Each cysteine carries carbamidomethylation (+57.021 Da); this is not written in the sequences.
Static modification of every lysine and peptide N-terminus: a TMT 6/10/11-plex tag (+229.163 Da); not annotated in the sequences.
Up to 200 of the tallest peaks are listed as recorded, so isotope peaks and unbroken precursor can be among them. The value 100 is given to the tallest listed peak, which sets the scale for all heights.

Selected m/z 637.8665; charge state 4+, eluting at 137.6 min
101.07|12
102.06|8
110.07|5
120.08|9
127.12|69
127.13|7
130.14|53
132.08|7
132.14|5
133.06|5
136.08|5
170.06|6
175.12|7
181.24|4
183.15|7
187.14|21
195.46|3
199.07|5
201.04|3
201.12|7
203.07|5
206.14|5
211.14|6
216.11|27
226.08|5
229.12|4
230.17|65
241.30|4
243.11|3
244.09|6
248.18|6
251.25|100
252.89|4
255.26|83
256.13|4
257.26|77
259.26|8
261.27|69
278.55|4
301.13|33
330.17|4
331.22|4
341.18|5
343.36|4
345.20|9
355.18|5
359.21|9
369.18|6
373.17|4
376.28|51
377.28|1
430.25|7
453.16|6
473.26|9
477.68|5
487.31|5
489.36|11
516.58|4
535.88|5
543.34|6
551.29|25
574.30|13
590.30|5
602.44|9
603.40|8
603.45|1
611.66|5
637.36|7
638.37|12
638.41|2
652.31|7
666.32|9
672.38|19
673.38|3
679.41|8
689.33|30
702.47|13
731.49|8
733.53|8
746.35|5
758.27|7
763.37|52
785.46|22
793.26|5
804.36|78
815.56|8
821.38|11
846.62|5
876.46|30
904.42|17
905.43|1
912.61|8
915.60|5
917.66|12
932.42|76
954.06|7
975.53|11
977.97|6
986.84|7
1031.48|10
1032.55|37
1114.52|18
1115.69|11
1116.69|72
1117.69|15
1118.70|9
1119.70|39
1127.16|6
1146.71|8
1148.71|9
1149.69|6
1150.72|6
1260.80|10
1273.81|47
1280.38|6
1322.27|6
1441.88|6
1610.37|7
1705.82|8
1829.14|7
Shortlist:
1. DQTDDQVTIDSALAIKK	very high
Modifications: only the fixed ones; Chemical formula: C102[13C]12H193N24[15N]3O37; Mass error: +0.2 ppm; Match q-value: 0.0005; Observed mass: 2547.437 Da; Residues the ladder does not order: T8-L13
Peak labels: Imm-Q (101.07) | reporter (127.12) | reporter (127.13) | reporter (130.14) | tag ion (230.17) | b1 (345.20) | y1 (376.28) | y1 13C (377.28) | b2 (473.26) | b3 (574.30) | b4 (689.33) | y2 (733.53) | b5 (804.36) | y3 (846.62) | a6 (904.42) | a6 13C (905.43) | y4 (917.66) | b6 (932.42) | b7 (1031.48) | b8-H2O (1114.52)

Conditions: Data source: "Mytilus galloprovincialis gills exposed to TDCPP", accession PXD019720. Sample: Mytilus galloprovincialis. The sample: run type: fraction series; material: gills; mixed conditions: control, solvent control (acetone) and TDCPP 10 µg/L at 7 and 28 days; extract: high pH reversed-phase peptide fraction; fraction: fraction 4. The digestion used trypsin. The spectra were recorded on LTQ Orbitrap Elite.